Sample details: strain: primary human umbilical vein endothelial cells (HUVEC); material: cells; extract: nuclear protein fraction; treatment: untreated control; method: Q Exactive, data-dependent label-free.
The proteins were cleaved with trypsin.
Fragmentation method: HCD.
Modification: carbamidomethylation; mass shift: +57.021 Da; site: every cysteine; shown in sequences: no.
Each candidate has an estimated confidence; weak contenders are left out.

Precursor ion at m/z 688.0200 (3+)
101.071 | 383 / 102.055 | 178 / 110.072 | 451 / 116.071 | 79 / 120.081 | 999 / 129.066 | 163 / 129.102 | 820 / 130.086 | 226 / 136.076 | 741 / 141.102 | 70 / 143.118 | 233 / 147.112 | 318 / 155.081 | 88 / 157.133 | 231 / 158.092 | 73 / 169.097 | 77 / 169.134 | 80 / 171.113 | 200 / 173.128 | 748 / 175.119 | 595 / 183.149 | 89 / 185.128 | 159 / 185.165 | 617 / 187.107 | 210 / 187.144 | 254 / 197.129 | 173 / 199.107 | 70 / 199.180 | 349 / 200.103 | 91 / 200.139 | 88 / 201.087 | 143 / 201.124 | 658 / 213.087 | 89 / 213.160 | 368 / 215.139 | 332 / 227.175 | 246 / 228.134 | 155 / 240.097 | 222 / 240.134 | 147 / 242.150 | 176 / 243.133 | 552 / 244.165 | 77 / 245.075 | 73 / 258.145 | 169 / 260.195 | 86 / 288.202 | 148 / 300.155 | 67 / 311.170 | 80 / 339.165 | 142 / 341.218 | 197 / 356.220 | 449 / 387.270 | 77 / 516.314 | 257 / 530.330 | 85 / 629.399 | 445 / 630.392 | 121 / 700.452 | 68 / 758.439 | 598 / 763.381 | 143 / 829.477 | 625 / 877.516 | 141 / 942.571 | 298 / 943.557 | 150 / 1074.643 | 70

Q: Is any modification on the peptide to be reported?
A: Yes, the following: oxidation on M11.

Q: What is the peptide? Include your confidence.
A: VIQAEGSNSSM[+15.9949]LAEIEVLR
Estimated confidence: 99%

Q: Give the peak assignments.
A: Imm-Q 101.071, Imm-E 102.055, y1-NH3 158.092, y1 175.119, a2 185.165, b2 213.160, y2 288.202, b3 341.218, y3 387.270, y4 516.314, y5 629.399, y6 758.439, y7 829.477, y8 942.571

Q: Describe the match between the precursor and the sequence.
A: The computed m/z is 688.0210; the error is therefore -1.5 ppm.

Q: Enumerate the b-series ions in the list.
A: b2 and b3.